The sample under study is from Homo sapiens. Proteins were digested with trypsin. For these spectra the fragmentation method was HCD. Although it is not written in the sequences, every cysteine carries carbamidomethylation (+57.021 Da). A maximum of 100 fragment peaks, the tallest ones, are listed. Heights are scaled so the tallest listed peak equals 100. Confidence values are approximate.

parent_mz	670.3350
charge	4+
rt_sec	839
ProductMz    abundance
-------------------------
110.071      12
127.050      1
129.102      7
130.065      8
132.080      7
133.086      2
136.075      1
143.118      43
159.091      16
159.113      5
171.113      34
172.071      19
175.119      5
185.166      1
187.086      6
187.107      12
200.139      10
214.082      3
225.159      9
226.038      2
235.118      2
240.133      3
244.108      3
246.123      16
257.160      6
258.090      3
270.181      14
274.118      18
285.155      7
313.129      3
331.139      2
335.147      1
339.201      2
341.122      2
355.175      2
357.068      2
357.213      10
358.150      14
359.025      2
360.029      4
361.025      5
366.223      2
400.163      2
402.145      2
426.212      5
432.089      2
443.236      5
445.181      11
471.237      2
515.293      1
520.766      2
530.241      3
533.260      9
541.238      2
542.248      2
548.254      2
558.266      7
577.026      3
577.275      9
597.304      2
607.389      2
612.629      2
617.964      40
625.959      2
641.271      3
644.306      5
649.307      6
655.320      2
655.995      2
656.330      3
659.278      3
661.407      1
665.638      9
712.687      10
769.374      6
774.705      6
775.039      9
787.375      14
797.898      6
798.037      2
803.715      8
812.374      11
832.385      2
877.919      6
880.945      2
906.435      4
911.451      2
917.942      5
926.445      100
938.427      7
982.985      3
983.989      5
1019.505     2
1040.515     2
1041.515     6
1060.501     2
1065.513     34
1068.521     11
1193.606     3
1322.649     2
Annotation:
- imm Y, 136.075
- a2, 143.118
- imm W, 159.091
- int VS-CO, 159.113
- b2, 171.113
- int GN, 172.071
- y1, 175.119
- int VS, 187.107
- int WG, 244.108
- int SW-CO, 246.123
- int PC, 258.090
- b3, 270.181
- int SW, 274.118
- int GNI, 285.155
- int SWG-H2O, 313.129
- int SWG, 331.139
- y2, 335.147
- b4-H2O, 339.201
- b4, 357.213
- int WGN, 358.150
- int PCGS, 402.145
- int SWGN, 445.181
- int WGNI, 471.237
- int PCGSK, 530.241
- y9^2, 533.260
- y10^2, 597.304
- y16^3, 617.964
- y5, 649.307
- int PCGSKE, 659.278
- y19^3, 712.687
- y20^3, 774.705
- y20^3 13C, 775.039
- y14^2, 797.898
- y21^3, 803.715
- y6, 812.374
- y15^2, 877.919
- y16^2, 926.445
- y17^2, 982.985
- y9, 1065.513
- y19^2, 1068.521
- y10, 1193.606
- y11, 1322.649
Hits:
#1 GLVSWGNIPCGSKEKPGVYTNVCR (firm, 99%)
PTMs: only the fixed ones | Monoisotopic mass: 2677.3105 Da | Backbone bonds with an ion: 15 of 23 | Species: Homo sapiens